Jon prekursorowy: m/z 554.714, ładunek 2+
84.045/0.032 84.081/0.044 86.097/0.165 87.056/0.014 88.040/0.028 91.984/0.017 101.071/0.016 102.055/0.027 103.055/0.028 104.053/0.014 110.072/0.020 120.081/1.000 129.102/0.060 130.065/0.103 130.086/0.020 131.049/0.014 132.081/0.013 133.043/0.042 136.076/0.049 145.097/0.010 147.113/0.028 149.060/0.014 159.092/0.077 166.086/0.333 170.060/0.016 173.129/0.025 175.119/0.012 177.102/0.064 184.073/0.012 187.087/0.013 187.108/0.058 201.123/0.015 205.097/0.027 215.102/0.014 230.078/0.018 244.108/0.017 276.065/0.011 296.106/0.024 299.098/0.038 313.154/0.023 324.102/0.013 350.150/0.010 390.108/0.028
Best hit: NDC(cam)YWGFF
Confidence in the match: probable
PTMs: carbamidomethylation on C3; Elemental formula: C53H61N11O14S; Peptide ends: one end was not made by the enzyme; Order taken from the database: N1-D2, Y4-G6
Assignments: imm(F) 120.081, y1 166.086, imm(W) 159.092, GF-CO internal 177.102, imm(Y) 136.076, imm(C(cam)) 133.043, b3 390.108, imm(D) 88.040, GF internal 205.097, C(cam)Y-CO internal 296.106, y2 313.154, b2 230.078, WG internal 244.108, a1 87.056, C(cam)Y internal 324.102, DC(cam) internal 276.065, YW internal 350.150

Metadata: Recorded for this sample: organism: Vibrio anguillarum. Digestion: trypsin. Acquisition: HCD on Q Exactive.